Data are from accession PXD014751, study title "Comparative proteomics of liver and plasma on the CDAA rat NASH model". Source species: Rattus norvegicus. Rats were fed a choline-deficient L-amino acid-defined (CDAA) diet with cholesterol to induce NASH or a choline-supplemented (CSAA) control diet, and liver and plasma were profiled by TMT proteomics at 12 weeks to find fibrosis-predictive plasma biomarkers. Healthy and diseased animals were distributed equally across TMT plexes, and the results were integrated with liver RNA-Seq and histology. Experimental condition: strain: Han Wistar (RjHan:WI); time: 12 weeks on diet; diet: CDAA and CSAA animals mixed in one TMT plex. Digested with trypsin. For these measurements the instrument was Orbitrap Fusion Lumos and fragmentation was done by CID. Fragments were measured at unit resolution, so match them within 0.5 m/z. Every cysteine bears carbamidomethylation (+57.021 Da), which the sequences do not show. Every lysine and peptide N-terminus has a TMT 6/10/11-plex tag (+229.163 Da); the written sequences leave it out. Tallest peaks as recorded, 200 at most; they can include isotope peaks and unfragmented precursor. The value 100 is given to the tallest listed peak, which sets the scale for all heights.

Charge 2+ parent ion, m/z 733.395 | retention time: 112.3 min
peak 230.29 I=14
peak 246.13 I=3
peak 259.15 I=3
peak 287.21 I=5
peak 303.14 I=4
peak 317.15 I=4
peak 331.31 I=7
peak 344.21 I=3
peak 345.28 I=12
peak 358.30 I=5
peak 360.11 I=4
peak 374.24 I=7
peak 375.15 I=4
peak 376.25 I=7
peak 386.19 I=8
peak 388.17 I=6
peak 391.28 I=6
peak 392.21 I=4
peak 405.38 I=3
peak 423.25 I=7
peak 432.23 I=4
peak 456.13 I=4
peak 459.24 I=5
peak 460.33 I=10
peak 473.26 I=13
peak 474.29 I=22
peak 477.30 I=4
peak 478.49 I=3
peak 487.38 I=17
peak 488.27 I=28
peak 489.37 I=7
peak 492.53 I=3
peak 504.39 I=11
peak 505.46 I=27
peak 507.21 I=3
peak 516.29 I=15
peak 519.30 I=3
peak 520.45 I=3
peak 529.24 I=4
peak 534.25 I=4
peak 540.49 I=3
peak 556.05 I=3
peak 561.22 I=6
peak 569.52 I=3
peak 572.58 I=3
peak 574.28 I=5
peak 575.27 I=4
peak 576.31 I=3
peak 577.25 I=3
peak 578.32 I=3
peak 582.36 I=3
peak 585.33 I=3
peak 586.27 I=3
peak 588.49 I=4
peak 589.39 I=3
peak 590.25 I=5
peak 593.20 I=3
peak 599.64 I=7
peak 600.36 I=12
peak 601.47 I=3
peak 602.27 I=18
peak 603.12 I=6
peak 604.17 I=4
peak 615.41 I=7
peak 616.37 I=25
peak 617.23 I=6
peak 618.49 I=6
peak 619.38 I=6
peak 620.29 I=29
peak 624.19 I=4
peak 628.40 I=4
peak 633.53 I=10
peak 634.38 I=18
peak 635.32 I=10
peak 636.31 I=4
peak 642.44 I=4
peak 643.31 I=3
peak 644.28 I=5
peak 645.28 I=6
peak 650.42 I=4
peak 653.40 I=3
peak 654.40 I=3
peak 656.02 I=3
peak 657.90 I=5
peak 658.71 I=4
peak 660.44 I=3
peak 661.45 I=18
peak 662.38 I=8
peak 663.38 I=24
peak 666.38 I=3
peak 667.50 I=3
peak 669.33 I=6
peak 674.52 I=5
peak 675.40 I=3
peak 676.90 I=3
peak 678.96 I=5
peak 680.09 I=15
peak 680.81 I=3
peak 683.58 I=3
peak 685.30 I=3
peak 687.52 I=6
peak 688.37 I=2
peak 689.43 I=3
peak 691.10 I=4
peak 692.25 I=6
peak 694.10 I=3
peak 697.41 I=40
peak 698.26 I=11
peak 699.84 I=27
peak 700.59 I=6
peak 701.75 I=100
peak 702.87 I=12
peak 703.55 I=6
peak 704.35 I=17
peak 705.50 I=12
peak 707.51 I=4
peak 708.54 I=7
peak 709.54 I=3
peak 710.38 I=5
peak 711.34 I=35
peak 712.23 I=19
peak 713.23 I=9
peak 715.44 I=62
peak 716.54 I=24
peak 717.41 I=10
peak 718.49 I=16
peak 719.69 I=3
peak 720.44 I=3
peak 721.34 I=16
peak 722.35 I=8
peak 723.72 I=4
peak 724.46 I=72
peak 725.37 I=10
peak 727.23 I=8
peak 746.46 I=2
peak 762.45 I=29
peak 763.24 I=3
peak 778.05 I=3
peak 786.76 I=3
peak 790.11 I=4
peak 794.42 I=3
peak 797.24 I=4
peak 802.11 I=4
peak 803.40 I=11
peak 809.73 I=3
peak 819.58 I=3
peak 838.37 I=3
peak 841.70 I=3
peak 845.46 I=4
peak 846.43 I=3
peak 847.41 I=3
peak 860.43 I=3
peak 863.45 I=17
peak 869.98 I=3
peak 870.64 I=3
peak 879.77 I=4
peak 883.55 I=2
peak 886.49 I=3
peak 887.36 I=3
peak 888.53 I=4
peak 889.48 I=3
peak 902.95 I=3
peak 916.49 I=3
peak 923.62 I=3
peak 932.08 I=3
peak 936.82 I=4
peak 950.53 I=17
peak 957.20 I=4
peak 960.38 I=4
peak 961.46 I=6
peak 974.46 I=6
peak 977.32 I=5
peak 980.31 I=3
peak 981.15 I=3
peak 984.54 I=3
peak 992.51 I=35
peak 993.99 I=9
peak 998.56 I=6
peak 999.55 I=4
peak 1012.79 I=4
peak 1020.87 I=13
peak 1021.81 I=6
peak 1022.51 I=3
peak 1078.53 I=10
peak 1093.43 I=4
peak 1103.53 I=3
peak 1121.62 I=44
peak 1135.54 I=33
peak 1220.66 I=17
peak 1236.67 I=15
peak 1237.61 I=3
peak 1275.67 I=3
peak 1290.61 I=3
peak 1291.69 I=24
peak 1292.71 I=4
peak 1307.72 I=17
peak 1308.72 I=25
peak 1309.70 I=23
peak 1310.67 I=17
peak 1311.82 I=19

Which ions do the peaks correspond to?
246.13	y2
345.28	y3
474.29	y4
704.35	y6
803.40	y7
950.53	y8
1078.53	y9
1135.54	y10
331.31	b1
388.17	b2
516.29	b3
663.38	b4
762.45	b5
863.45	b6
992.51	b7
1121.62	b8
1220.66	b9
1291.69	b10
585.33	y5-18
845.46	b6-18
1103.53	b8-18
488.27	a3
724.46	parent-18^2
1292.71	b10 M+1

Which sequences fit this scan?
TGQFVTEEVAR
Probability: 0.99

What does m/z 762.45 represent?
The peak at m/z 762.45 belongs to b5, i.e. the first 5 residues (TGQFV), charge 1+.

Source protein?
Saccharopine dehydrogenase-like oxidoreductase (Sccpdh, Q6AY30), residues 19 to 29.